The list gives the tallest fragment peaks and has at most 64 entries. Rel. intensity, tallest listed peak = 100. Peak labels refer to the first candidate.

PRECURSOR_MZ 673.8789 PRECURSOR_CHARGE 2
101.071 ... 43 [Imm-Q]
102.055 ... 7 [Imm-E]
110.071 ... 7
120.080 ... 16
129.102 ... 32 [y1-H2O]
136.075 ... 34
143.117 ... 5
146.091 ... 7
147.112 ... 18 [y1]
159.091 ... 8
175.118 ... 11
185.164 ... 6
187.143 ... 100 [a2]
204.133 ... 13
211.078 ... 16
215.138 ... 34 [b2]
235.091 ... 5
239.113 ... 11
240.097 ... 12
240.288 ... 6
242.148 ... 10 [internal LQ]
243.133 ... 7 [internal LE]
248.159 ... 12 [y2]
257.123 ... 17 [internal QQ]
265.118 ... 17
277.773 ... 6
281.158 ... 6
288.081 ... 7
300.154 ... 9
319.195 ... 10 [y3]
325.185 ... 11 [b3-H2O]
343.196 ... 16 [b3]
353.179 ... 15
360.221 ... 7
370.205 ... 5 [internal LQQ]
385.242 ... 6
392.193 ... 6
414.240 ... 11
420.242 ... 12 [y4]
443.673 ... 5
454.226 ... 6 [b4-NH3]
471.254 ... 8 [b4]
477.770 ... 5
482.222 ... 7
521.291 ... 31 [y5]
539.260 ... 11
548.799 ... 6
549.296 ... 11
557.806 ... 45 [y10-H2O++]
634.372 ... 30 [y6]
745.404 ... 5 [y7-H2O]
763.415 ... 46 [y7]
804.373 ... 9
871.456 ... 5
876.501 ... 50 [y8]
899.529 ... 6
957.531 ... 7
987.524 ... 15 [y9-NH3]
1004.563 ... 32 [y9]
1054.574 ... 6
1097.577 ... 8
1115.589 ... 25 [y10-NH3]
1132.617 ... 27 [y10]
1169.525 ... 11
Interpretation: TLQQLELTTATK, very strong
Modified residues: none | Molecular formula: C58H103N15O21 | Monoisotopic mass: 1345.7453 Da | Precursor neutral mass: 1345.743 Da

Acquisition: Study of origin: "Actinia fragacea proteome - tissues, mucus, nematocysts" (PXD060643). Source species: Actinia fragacea. Proteins were digested with trypsin. These spectra were measured on Q Exactive HF.